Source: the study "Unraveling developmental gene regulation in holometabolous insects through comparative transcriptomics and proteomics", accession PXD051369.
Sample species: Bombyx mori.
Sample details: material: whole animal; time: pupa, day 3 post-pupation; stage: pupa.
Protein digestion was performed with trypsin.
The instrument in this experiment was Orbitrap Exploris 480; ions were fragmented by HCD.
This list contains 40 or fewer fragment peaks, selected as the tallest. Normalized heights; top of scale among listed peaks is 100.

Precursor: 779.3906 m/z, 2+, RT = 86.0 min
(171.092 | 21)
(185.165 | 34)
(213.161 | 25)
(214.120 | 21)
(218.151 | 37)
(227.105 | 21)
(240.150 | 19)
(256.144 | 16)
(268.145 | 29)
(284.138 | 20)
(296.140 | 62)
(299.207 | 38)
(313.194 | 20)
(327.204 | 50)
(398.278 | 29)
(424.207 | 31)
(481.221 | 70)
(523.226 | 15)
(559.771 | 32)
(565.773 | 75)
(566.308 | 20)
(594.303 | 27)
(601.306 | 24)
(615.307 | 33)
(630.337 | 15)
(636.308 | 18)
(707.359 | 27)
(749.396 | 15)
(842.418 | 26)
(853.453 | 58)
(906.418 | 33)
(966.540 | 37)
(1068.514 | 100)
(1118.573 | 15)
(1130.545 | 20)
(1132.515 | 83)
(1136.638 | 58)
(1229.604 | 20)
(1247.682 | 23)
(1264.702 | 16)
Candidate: VLGGVPEPDVM[+15.9949]WSR
Confidence: 0.90
Other contenders: -
Modifications: oxidation on M11; Molecular formula: C69H108N18O21S; Calculated mass: 1556.7657 Da; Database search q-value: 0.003; Measured neutral mass: 1556.767 Da; Stretches of unproven order: V1-L2, P6-E7, P8-R14
Matched peaks:
(171.092 | 21) = ?
(185.165 | 34) = a2
(213.161 | 25) = b2
(214.120 | 21) = ?
(218.151 | 37) = ?
(227.105 | 21) = ?
(240.150 | 19) = ?
(256.144 | 16) = ?
(268.145 | 29) = ?
(284.138 | 20) = ?
(296.140 | 62) = ?
(299.207 | 38) = a4
(313.194 | 20) = ?
(327.204 | 50) = b4
(398.278 | 29) = ?
(424.207 | 31) = ?
(481.221 | 70) = ?
(523.226 | 15) = ?
(559.771 | 32) = ?
(565.773 | 75) = ?
(566.308 | 20) = ?
(594.303 | 27) = ?
(601.306 | 24) = ?
(615.307 | 33) = ?
(630.337 | 15) = y5-CH4SO
(636.308 | 18) = ?
(707.359 | 27) = ?
(749.396 | 15) = ?
(842.418 | 26) = y7-CH4SO
(853.453 | 58) = ?
(906.418 | 33) = y7
(966.540 | 37) = ?
(1068.514 | 100) = y9-CH4SO
(1118.573 | 15) = ?
(1130.545 | 20) = ?
(1132.515 | 83) = y9
(1136.638 | 58) = ?
(1229.604 | 20) = ?
(1247.682 | 23) = ?
(1264.702 | 16) = ?